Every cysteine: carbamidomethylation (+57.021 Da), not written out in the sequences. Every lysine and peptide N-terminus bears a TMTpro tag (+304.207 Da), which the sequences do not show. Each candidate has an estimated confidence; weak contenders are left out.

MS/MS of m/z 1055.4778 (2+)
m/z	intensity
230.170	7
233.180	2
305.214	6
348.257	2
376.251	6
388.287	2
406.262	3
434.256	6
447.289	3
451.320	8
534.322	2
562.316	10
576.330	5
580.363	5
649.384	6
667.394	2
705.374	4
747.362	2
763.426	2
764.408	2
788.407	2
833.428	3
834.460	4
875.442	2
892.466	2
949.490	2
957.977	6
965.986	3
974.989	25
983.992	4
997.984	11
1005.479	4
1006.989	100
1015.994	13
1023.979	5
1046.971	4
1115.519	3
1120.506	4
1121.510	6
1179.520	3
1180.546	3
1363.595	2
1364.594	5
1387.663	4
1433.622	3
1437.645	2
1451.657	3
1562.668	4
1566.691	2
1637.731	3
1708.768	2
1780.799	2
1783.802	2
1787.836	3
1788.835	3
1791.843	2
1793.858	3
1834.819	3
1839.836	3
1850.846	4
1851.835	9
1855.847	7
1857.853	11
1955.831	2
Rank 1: AAEEQGDDQDS[Phospho]EK (prob. 99%)
Calculated mass: 2108.9396 Da; Precursor error: +0.7 ppm; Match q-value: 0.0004; Protein: Heterogeneous nuclear ribonucleoprotein U-like protein 2 (HNRNPUL2, Q1KMD3); Residues: 175-187; Taxon: Homo sapiens; Measured neutral mass: 2108.941 Da; Order taken from the database: G6-D7, Q9-D10
Identified fragments: 305.21 [whole tag], 348.26 [a1], 376.25 [b1], 447.29 [b2], 451.32 [y1], 576.33 [b3], 580.36 [y2], 649.38 [y3-H3PO4], 705.37 [b4], 747.36 [y3], 764.41 [y4-H3PO4], 833.43 [b5], 892.47 [y5-H3PO4], 1005.48 [b7], 1046.97 [precursor-NH3++], 1120.51 [b8], 1363.60 [b10]

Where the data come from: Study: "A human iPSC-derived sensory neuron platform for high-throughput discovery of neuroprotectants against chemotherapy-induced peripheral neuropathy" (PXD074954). This one is from Homo sapiens. Enzyme used for proteolysis: trypsin. Instrument: Orbitrap Ascend; fragmentation: HCD.